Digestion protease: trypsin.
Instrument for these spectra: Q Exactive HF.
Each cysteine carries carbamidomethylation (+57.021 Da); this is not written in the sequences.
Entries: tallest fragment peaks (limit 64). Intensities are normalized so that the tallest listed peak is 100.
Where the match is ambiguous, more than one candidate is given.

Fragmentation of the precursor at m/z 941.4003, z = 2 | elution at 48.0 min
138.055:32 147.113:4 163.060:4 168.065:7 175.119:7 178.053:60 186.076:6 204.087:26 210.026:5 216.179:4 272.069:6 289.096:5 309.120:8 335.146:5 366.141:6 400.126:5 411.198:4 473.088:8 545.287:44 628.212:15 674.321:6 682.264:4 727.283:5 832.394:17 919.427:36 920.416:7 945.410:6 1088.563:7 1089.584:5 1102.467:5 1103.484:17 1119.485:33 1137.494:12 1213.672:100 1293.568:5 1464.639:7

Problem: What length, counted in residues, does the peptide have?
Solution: Peptide length = 16 residues.

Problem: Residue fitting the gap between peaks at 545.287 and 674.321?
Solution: For a gap of 129.034, the match is glutamate (E), with residue mass 129.043.

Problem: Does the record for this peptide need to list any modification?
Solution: Yes. The peptide carries the following: dioxidation on W8.

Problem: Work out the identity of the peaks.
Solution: y1 +R at 175.119, y2 +C at 335.146, y4 +PI at 545.287, y5 +E at 674.321, y7 +GT at 832.394, y8 +S at 919.427, y9 +W(+31.99) at 1137.494, y11 +GV at 1293.568, y13 +GN at 1464.639, y9-H2O at 1119.485, b2-H2O at 272.069, b3-H2O at 400.126, b6-H2O at 628.212, b7-H2O at 727.283

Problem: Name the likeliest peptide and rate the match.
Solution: ECQGNGVW(+31.99)SGTEPICR (0.90)

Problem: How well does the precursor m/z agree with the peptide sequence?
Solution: Calculated m/z 941.3963 implies an error of +4.2 ppm.

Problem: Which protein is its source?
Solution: Complement C2 (C2, P06681), residues 190 to 205.

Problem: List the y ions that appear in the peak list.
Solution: y1, y2, y4, y5, y7, y8, y9, y11 and y13.